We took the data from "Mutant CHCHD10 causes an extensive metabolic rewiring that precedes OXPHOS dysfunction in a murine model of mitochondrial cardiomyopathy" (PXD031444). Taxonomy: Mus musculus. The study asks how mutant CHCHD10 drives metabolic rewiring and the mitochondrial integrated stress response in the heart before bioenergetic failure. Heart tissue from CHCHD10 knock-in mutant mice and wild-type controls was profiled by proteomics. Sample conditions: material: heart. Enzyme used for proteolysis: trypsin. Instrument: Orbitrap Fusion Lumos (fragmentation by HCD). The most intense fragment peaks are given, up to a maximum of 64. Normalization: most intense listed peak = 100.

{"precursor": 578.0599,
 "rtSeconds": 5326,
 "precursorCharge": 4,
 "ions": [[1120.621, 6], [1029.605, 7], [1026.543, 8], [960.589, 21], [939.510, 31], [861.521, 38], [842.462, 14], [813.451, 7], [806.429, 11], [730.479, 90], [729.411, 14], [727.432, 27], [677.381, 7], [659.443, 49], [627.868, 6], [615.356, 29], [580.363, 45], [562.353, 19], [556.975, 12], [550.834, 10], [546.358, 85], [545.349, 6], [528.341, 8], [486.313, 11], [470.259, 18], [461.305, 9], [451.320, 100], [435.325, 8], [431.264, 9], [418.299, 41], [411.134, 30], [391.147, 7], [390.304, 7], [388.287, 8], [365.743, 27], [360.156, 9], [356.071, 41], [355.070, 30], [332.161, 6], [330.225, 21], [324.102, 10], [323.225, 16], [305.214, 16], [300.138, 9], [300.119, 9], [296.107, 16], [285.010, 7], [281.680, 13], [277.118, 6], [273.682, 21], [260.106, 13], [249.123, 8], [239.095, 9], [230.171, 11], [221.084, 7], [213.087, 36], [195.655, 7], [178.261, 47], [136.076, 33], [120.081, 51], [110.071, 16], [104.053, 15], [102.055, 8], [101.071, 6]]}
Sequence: [TMTpro]-IQLAMVC[Carbamidomethyl]YSPDFEK[TMTpro] [99%]
Mods: a TMTpro tag on the N-terminus, carbamidomethylation on C7 and a TMTpro tag on K14
Molecular formula: C92[13C]14H167N19[15N]4O29S2
Calculated mass: 2308.2093 Da
Mass error: +0.5 ppm
Bond coverage: 13 of 13
Species: Mus musculus
Stretches of unproven order: none
Fragment matches: imm Q = 101.071; imm E = 102.055; imm M = 104.053; imm F = 120.081; imm Y = 136.076; internal PD = 213.087; internal FE-CO = 249.123; internal VC[Carbamidomethyl] = 260.106; internal FE = 277.118; y2-H2O++ = 281.680; internal C[Carbamidomethyl]Y-CO = 296.107; internal SPD = 300.119; whole tag = 305.214; internal C[Carbamidomethyl]Y = 324.102; internal PDF = 360.156; a1 = 390.304; internal MVC[Carbamidomethyl] = 391.147; internal C[Carbamidomethyl]YS = 411.134; b1 = 418.299; y1 = 451.320; y5++ = 470.259; b2 = 546.358; y2-H2O = 562.353; y2 = 580.363; b3 = 659.443; y3 = 727.432; b4 = 730.479; y4 = 842.462; b5 = 861.521; y5 = 939.510; b6 = 960.589; y6 = 1026.543; b7 = 1120.621